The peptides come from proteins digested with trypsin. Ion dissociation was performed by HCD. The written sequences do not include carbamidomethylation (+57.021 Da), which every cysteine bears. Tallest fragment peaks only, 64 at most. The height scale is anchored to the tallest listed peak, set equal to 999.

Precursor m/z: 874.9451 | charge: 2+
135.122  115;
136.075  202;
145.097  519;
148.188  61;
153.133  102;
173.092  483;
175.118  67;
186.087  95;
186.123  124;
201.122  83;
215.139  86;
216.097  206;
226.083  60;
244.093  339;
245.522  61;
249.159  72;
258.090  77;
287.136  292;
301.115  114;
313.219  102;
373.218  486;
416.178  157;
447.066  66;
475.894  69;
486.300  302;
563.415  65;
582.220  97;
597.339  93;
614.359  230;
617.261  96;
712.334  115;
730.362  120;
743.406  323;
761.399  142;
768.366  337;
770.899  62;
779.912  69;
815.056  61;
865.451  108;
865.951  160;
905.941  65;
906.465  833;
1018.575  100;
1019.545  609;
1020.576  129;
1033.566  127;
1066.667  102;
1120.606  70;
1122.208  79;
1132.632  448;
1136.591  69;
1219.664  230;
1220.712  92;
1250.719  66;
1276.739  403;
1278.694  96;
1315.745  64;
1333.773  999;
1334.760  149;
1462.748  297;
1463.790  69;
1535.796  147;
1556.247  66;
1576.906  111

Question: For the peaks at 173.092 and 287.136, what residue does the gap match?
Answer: The spacing comes out at 114.044. That corresponds to asparagine (N), residue mass 114.043.

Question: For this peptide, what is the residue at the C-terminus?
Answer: The residue is lysine (K).

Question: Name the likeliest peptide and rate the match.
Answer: TANEGGSLLYEQLGYK(+6)
Conf.: 0.99

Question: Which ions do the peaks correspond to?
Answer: y1-18 135.122 | Y immonium 136.075 | a2 145.097 | y1 153.133 | b2 173.092 | int AN 186.087 | int SL 201.122 | int NE-28 216.097 | int NE-18 226.083 | int NE 244.093 | b3 287.136 | int NEG 301.115 | y3 373.218 | b4 416.178 | y4 486.300 | y5-17 597.339 | y5 614.359 | b8-18 712.334 | y6 743.406 | y7 906.465 | y8 1019.545 | y9 1132.632 | y10 1219.664 | y13 1462.748

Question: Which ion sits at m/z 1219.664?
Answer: m/z 1219.664: y10, the last 10 residues (SLLYEQLGYK), charge 1+.

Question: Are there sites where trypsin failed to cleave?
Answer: No.

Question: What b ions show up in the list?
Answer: b2, b3 and b4.

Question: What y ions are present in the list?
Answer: y1, y3, y4, y5, y6, y7, y8, y9, y10 and y13.